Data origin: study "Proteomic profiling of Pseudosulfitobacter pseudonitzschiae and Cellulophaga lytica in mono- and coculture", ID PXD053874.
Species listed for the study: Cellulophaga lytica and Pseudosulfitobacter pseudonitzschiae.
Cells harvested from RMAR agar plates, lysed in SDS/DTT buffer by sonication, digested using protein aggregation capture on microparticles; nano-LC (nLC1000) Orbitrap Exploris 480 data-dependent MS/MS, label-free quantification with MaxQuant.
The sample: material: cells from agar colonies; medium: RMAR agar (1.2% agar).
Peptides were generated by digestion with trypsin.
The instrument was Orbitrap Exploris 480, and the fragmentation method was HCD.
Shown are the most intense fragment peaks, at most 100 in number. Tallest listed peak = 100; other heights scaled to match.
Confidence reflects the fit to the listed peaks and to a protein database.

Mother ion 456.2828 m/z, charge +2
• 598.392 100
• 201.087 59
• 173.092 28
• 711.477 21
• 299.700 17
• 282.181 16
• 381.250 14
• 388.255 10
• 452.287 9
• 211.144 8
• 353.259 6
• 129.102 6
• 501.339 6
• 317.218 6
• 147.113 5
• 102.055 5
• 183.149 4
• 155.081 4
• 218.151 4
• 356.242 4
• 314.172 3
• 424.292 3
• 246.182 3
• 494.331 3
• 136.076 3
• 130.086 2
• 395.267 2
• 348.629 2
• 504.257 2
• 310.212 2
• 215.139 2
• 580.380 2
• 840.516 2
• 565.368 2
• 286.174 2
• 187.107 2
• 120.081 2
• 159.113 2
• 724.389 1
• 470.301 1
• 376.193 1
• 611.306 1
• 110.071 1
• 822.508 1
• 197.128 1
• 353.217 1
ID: AEIPLAVAK, 99%
Molecular formula: C42H74N10O12; Share of listed intensity explained: 88%; Taxon: Cellulophaga lytica; Measured neutral mass: 910.551 Da; Peptide ends: one end was not made by the enzyme; Residues whose order the peaks leave open: none
Fragment annotation: 102.055 imm(E), 129.102 y(1)-H2O, 130.086 y(1)-NH3, 147.113 y(1), 173.092 a(2), 183.149 internal-IP-CO, 201.087 b(2), 211.144 internal-IP, 218.151 y(2), 282.181 internal-PLA, 286.174 a(3), 299.700 y(6)++, 314.172 b(3), 317.218 y(3), 356.242 y(7)++, 381.250 internal-PLAV, 388.255 y(4), 395.267 internal-IPLA, 452.287 internal-PLAVA, 501.339 y(5), 598.392 y(6), 711.477 y(7), 822.508 y(8)-H2O, 840.516 y(8)